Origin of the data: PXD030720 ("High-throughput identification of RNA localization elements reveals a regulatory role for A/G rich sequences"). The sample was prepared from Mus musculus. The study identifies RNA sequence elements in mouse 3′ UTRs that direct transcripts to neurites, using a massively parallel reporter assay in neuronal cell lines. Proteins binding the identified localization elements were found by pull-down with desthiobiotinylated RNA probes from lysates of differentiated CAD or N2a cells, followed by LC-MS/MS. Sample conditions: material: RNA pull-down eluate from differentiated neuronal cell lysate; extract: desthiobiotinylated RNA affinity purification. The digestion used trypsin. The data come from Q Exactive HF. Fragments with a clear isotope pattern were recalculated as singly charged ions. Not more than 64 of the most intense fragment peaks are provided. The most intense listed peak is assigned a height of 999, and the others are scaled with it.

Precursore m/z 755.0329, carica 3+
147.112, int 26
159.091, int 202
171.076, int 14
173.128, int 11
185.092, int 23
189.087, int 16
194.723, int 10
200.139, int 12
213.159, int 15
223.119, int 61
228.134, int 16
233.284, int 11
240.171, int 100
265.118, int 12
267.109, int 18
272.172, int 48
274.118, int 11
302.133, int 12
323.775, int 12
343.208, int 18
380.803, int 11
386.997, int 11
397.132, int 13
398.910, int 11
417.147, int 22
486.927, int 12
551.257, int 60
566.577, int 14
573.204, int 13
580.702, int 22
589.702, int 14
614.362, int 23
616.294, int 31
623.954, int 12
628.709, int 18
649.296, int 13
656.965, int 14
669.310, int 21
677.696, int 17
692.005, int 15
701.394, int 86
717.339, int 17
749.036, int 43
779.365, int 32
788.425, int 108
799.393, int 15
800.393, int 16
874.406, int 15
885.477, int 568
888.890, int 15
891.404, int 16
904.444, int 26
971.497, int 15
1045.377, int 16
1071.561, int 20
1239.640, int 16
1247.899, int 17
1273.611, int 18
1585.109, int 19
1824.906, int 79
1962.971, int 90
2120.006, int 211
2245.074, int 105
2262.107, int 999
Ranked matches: {"STEQSSLSAVSDWPSSASLAPR": "90%"}
Modified residues: none | Elemental formula: C95H151N27O37 | Calculated monoisotopic mass: 2262.0764 Da | Error: +0.2 ppm | Species: Mus musculus | Measured neutral mass: 2262.077 Da
Marked peaks: imm. W 159.091, b2-H2O+ 171.076, b2+ 189.087, y2+ 272.172, int. VSD 302.133, y3+ 343.208, y6+ 614.362, y7+ 701.394, y8+ 788.425, y9+ 885.477, b9+ 891.404, y10+ 1071.561, y12+ 1273.611